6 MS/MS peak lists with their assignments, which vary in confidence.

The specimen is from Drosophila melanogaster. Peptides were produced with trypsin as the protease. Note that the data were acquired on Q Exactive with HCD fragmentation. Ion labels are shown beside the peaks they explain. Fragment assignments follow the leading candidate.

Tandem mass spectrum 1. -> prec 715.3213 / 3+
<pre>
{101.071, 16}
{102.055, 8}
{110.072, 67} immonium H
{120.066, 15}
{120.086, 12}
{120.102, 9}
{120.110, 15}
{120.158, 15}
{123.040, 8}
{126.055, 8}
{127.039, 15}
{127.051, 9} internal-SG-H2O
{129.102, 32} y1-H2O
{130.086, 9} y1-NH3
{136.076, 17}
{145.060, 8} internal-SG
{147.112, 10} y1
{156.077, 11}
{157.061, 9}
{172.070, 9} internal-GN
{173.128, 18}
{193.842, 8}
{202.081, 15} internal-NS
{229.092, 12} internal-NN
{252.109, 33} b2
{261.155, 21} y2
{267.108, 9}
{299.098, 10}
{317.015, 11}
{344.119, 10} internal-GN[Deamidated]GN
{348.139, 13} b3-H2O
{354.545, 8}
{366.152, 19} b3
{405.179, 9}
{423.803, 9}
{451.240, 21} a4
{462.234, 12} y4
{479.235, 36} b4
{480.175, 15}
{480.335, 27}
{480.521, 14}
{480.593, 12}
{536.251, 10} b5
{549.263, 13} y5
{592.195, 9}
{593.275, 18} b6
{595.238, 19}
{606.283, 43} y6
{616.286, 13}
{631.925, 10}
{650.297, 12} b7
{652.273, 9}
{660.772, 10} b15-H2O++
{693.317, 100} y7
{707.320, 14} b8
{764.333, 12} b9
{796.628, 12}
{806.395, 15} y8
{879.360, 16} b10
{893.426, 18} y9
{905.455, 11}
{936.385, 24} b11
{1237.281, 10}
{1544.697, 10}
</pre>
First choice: HNNIGGGGGN[Deamidated]GNSNSISGSSNNK 0.85

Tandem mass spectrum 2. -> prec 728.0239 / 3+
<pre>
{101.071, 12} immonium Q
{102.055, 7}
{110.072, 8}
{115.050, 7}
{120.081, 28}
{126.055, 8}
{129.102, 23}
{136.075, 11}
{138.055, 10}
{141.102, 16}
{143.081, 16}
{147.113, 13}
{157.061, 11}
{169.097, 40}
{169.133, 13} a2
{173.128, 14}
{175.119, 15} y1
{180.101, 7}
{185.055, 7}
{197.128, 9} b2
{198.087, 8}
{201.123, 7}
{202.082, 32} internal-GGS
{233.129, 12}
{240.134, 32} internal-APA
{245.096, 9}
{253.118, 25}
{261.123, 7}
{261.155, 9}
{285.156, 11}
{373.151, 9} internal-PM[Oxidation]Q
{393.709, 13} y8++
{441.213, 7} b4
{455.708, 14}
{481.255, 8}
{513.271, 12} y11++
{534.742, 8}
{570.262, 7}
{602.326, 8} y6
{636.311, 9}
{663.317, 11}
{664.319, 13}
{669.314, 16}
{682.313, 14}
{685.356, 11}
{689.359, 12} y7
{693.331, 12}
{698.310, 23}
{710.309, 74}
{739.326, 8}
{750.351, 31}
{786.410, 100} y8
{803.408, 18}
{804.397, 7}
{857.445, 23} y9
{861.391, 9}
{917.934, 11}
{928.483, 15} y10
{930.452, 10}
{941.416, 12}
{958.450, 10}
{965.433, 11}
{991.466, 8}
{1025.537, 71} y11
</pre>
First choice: PVPM[Oxidation]QGGSTGASAPAAPSSTAAPR 0.85

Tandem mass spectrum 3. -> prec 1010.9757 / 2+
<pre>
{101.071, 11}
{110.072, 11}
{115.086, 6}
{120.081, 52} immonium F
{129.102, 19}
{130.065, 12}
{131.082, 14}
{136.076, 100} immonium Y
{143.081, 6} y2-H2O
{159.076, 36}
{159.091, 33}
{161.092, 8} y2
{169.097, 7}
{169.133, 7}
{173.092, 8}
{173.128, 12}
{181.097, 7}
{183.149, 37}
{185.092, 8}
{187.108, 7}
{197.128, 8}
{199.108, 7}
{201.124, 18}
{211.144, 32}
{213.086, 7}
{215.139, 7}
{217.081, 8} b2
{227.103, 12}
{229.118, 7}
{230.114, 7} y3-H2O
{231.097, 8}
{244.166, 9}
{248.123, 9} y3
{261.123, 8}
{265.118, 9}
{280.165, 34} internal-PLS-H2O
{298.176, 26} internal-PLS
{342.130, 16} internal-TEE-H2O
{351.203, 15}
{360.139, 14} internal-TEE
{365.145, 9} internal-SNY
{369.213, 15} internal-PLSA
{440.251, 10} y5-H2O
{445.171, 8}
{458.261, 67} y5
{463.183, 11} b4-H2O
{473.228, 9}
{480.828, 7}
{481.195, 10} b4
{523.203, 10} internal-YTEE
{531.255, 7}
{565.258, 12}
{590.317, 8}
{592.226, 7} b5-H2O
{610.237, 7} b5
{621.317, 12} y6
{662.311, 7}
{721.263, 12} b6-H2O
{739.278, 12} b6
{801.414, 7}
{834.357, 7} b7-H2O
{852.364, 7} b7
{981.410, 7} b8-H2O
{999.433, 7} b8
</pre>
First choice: TDYTEELFSISNYPLSAA 0.99
Specificity: one end was not made by the enzyme

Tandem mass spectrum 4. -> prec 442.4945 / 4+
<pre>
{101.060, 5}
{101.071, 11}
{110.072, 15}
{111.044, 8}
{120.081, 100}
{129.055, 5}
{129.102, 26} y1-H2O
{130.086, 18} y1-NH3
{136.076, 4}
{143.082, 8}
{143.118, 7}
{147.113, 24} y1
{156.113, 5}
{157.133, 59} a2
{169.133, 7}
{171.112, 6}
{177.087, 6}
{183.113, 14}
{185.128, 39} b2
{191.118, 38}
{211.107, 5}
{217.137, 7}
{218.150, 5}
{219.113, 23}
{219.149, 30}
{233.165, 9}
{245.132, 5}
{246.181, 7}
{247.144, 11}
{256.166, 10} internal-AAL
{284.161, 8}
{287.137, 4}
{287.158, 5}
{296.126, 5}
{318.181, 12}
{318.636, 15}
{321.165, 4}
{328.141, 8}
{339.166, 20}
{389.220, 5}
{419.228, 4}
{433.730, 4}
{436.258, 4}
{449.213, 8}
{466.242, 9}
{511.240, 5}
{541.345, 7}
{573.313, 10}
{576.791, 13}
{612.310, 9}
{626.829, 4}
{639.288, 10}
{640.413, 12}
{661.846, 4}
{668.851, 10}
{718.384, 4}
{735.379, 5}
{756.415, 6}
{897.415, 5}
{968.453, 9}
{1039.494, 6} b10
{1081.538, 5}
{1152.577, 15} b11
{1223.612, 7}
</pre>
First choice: LASLSTDLSEIVAALNK and a sodium ion in place of a proton (+21.982 Da), position not fixed by the fragments 0.40; else AVYWVEHVSRHKGAK 0.05

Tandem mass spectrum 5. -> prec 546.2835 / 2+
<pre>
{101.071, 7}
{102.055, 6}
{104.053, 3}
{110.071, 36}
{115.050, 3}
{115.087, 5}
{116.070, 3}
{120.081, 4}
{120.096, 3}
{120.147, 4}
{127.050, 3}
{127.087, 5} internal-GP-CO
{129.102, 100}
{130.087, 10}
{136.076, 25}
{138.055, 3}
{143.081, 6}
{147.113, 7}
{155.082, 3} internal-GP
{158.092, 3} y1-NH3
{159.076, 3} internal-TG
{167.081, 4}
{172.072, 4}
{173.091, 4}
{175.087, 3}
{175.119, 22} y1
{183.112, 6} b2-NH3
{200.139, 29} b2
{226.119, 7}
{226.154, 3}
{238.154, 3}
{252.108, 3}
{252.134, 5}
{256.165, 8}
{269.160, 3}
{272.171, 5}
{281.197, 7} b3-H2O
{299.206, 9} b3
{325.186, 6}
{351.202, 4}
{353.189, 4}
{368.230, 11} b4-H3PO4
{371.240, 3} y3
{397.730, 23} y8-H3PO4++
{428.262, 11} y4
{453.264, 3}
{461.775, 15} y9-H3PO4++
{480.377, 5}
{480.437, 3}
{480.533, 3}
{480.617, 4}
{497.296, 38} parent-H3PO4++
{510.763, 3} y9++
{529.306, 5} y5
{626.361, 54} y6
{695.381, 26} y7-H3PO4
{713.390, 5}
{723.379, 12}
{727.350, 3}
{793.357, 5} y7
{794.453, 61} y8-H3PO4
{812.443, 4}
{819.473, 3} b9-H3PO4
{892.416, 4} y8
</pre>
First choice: AKVS[Phospho]PTGPVR 0.99

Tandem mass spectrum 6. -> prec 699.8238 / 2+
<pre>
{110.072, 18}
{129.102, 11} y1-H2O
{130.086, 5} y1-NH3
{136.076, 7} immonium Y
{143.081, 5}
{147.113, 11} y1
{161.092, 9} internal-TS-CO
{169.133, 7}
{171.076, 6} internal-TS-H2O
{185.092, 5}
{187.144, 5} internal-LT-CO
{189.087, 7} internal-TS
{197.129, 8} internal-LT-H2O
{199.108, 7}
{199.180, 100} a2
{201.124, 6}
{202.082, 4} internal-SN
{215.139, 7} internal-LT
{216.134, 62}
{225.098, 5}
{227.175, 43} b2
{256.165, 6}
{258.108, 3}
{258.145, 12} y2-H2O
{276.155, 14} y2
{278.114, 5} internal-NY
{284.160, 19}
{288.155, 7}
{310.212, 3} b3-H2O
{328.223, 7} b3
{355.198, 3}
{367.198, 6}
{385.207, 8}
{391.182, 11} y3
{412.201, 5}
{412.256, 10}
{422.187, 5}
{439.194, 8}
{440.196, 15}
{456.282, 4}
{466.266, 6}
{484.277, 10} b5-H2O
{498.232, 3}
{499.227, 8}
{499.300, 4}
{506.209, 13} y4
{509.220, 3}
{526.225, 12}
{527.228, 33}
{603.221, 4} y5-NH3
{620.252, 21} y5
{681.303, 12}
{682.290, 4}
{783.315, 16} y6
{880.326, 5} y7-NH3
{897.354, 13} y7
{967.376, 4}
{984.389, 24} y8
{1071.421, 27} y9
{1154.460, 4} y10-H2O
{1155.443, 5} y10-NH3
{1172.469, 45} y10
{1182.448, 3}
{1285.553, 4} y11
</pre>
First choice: LLTSSNYNDDEK 0.99
Specificity: one end was not made by the enzyme